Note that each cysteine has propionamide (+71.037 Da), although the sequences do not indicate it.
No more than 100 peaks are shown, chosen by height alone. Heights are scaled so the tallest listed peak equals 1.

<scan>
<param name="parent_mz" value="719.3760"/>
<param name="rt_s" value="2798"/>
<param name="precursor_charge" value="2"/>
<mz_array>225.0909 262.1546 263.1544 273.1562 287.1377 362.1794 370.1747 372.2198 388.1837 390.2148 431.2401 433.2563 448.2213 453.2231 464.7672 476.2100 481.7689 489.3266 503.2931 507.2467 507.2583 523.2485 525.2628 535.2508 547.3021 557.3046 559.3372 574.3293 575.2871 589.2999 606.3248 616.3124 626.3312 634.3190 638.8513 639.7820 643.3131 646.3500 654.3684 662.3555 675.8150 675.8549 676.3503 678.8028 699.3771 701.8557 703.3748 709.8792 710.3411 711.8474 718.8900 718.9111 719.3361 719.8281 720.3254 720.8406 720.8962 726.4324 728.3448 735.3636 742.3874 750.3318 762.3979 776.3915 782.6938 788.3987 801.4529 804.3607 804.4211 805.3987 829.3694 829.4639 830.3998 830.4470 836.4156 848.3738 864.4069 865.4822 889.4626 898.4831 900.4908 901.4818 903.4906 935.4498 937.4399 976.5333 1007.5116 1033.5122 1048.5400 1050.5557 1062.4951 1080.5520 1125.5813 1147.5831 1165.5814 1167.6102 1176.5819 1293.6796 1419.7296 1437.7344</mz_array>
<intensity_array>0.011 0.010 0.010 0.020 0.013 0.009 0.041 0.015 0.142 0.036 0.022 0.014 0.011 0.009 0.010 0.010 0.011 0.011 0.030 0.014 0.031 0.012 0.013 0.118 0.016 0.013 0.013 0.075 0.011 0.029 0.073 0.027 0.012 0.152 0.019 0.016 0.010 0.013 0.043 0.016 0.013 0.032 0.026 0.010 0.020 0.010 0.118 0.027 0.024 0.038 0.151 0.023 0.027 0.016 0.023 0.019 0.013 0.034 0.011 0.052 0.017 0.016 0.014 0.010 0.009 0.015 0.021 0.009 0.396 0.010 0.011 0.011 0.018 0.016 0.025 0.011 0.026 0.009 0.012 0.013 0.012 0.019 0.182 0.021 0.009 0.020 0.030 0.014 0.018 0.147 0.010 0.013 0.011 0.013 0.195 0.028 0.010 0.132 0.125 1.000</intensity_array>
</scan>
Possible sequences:
#1 SGKDFVTEALQSR 0.99
Molecular formula: C61H100N18O22 | Calculated mass: 1436.7260 Da | Precursor mass error: +8.0 ppm | Matched intensity: 70% | Bond coverage: 11 of 12 | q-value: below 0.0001 | Protein match: Phosphomevalonate kinase (PMVK, Q15126) | Position in protein: 20-32 | Protein's organism: Homo sapiens | Precursor neutral mass: 1436.737 Da | Stretches of unproven order: S12-R13
Peak identities: 262.1546 (y2), 273.1562 (b3), 370.1747 (b4-H2O), 388.1837 (b4), 390.2148 (y3), 448.2213 (int(GKDF)), 503.2931 (y4), 507.2583 (a5), 535.2508 (b5), 557.3046 (y5-NH3), 574.3293 (y5), 606.3248 (a6), 616.3124 (b6-H2O), 634.3190 (b6), 675.8549 (y12++), 676.3503 (y12++ 13C), 703.3748 (y6), 735.3636 (b7), 804.4211 (y7), 836.4156 (a8), 864.4069 (b8), 903.4906 (y8), 935.4498 (b9), 1048.5400 (b10), 1050.5557 (y9), 1147.5831 (y10-H2O), 1165.5814 (y10), 1176.5819 (b11), 1293.6796 (y11), 1437.7344 (p)

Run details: Sample: Homo sapiens. The sample: material: cerebral cortex; clinical group: Alzheimer disease; extract: sarkosyl-insoluble fraction. The sample was digested using trypsin. MS instrument: timsTOF Pro.